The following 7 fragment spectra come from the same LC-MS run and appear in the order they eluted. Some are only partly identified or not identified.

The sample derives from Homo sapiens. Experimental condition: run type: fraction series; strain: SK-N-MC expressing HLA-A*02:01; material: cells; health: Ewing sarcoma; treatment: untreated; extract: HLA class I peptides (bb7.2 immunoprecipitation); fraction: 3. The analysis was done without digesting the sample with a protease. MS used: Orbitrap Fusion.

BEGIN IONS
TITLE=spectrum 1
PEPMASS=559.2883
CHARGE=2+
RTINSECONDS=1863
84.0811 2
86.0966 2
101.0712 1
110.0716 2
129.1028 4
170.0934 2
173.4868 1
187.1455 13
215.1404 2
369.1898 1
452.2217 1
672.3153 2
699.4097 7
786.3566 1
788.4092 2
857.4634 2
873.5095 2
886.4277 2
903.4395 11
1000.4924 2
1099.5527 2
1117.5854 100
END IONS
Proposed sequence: TIDSGKFHNV
Estimated confidence: high, 95%
Matched intensity: 23%
Species: Homo sapiens
Fragment assignments: 187.1455 -> a2 | 903.4395 -> y8 | 86.0966 -> imm(L/I) | 84.0811 -> imm(K-NH3) | 1000.4924 -> b9 | 215.1404 -> b2 | 110.0716 -> imm(H) | 788.4092 -> y7 | 369.1898 -> y3 | 452.2217 -> y8(2+)

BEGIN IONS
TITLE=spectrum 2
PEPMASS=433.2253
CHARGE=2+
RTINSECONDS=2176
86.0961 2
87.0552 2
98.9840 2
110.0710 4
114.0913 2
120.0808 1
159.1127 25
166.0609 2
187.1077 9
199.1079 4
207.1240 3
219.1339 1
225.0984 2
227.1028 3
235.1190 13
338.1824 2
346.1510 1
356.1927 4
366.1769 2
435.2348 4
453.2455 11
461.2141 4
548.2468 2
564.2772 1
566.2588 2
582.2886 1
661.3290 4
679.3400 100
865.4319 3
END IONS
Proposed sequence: SVPEPHSL
Estimated confidence: high, 95%
Matched intensity: 93%
Species: Homo sapiens
Fragment assignments: 679.3400 -> y6 | 159.1127 -> a2 | 235.1190 -> int. PH | 453.2455 -> y4 | 187.1077 -> b2 | 661.3290 -> y6-H2O | 435.2348 -> y4-H2O | 199.1079 -> int. PE-CO | 461.2141 -> int. PEPH | 356.1927 -> y3 | 110.0710 -> imm(H) | 207.1240 -> int. PH-CO | 227.1028 -> int. PE | 548.2468 -> int. PEPHS | 338.1824 -> y3-H2O | 86.0961 -> imm(L/I) | 114.0913 -> y1-H2O | 225.0984 -> int. HS | 564.2772 -> y5-H2O | 219.1339 -> y2 | 582.2886 -> y5

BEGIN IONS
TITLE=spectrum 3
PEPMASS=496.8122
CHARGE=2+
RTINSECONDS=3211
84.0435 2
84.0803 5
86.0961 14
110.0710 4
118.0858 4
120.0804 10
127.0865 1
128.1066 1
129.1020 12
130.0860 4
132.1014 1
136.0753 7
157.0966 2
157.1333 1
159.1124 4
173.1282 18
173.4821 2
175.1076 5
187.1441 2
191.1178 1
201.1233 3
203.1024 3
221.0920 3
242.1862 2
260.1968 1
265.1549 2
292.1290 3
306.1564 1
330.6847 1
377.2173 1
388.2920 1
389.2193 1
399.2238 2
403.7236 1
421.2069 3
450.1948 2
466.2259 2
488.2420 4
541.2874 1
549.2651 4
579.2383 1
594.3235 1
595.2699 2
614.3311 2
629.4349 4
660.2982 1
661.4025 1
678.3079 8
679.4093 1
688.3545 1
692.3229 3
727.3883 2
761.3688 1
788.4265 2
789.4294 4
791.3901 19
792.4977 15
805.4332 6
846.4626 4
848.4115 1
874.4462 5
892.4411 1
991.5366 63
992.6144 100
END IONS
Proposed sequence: SIYGALKKI
Estimated confidence: high, 95%
Matched intensity: 44%
Species: Homo sapiens
Fragment assignments: 992.6144 -> precursor | 173.1282 -> a2 | 792.4977 -> y7 | 86.0961 -> imm(L/I) | 136.0753 -> imm(Y) | 84.0803 -> imm(K-NH3) | 629.4349 -> y6 | 201.1233 -> b2 | 421.2069 -> b4 | 242.1862 -> y2-H2O | 260.1968 -> y2 | 132.1014 -> y1 | 388.2920 -> y3

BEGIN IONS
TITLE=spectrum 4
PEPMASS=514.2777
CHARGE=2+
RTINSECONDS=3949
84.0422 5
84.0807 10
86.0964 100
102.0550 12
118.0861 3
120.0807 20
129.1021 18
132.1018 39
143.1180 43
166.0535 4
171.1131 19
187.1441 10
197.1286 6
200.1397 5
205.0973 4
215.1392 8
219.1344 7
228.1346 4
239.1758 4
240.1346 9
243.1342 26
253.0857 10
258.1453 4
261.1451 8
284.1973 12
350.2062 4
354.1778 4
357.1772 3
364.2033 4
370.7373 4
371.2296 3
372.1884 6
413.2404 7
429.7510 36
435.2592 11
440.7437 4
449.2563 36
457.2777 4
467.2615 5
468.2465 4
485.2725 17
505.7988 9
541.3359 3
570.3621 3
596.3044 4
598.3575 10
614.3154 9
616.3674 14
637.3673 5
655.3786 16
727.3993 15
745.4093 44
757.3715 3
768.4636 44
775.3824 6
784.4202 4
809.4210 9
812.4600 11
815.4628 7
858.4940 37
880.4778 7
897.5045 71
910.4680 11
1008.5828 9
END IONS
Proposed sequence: IGAATALGEQP
Estimated confidence: high, 85%
Matched intensity: 28%
Fragment assignments: 86.0964 -> imm(L/I) | 143.1180 -> a2 | 171.1131 -> b2 | 485.2725 -> b6 | 655.3786 -> b8 | 102.0550 -> imm(E) | 598.3575 -> b7 | 614.3154 -> y6 | 467.2615 -> b6-H2O | 637.3673 -> b8-H2O | 596.3044 -> y6-H2O | 784.4202 -> b9 | 457.2777 -> a6 | 570.3621 -> a7
Further peaks fit a co-eluting peptide: GLIEKNIEL, charge 2, m/z 514.80; its peaks: 132.1018 -> y1 | 261.1451 -> y2 | 284.1973 -> b3 | 413.2404 -> b4 | 541.3359 -> b5 | 616.3674 -> y5 | 745.4093 -> y6 | 768.4636 -> b7 | 858.4940 -> y7 | 897.5045 -> b8

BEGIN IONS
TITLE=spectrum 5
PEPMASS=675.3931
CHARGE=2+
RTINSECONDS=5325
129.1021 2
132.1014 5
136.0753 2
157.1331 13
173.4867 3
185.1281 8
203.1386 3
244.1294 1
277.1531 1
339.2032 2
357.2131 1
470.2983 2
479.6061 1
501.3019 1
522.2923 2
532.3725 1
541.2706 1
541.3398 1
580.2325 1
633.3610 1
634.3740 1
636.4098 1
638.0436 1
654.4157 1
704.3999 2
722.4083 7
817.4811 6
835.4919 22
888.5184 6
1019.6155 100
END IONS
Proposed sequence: none found

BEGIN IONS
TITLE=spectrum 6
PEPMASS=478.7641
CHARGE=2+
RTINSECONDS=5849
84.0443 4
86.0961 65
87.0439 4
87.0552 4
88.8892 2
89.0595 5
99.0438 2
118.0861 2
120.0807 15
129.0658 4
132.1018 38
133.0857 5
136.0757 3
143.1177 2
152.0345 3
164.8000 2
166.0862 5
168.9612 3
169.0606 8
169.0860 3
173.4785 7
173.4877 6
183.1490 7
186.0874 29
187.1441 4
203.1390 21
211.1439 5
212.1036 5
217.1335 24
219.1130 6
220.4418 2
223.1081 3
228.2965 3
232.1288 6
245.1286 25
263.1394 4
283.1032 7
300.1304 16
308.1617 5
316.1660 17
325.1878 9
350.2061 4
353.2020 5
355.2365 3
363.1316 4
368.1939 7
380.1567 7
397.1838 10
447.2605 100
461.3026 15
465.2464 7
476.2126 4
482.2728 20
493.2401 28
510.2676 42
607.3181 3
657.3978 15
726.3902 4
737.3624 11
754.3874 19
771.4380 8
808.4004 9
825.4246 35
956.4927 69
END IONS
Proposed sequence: GQNPLPFAL
Estimated confidence: very high, 98%
Matched intensity: 76%
Species: Homo sapiens
Fragment assignments: 447.2605 -> y4 | 86.0961 -> imm(L/I) | 510.2676 -> b5 | 132.1018 -> y1 | 825.4246 -> b8 | 186.0874 -> b2 | 493.2401 -> b5-NH3 | 245.1286 -> int. PF | 217.1335 -> int. PF-CO | 203.1390 -> y2 | 482.2728 -> a5 | 754.3874 -> b7 | 316.1660 -> int. PFA | 300.1304 -> b3 | 657.3978 -> y6 | 120.0807 -> imm(F) | 737.3624 -> b7-NH3 | 397.1838 -> b4 | 808.4004 -> b8-NH3 | 325.1878 -> int. NPL | 169.0606 -> b2-NH3 | 771.4380 -> y7 | 183.1490 -> int. PL-CO | 283.1032 -> b3-NH3 | 380.1567 -> b4-NH3 | 219.1130 -> int. FA | 212.1036 -> int. NP | 211.1439 -> int. PL | 350.2061 -> y3 | 726.3902 -> a7 | 87.0552 -> imm(N) | 84.0443 -> imm(Q-NH3) | 607.3181 -> b6

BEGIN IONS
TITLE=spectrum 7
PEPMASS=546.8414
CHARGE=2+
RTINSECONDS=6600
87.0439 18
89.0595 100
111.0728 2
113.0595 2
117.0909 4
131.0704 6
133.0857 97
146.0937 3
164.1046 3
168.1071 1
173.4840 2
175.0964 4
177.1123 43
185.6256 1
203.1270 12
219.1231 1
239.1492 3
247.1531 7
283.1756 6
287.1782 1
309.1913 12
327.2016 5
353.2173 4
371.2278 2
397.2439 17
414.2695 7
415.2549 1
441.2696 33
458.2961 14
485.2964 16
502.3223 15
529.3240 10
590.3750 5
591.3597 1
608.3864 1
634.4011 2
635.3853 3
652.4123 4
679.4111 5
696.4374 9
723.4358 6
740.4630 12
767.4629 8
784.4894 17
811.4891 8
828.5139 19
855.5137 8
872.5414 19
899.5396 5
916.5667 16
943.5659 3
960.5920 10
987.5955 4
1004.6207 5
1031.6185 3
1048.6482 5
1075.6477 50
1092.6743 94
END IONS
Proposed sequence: no confident match